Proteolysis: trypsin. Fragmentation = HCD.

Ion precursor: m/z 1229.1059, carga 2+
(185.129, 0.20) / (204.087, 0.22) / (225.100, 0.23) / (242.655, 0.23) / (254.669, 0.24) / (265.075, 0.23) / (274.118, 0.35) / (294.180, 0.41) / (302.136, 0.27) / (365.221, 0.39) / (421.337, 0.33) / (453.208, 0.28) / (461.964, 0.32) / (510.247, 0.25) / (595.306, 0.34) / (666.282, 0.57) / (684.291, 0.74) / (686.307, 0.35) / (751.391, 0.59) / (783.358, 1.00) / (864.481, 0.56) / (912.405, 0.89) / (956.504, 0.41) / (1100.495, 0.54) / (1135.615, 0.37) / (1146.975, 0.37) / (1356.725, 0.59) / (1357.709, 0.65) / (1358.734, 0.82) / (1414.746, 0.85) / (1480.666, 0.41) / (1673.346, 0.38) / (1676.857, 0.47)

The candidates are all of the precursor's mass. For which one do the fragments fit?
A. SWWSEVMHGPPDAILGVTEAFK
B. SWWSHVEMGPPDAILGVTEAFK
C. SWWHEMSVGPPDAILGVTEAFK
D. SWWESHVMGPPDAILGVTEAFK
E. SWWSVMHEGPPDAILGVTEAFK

SWWSHVEMGPPDAILGVTEAFK, option B.

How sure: 99%
Labelled peaks: 185.129: AI internal | 225.100: SH internal | 274.118: b2 | 294.180: y2 | 302.136: TEA internal | 365.221: y3 | 453.208: SHVE internal | 510.247: WSHV internal | 595.306: y5 | 666.282: b5-H2O | 684.291: b5 | 751.391: y7 | 783.358: b6 | 864.481: y8 | 912.405: b7 | 1357.709: y13 | 1414.746: y14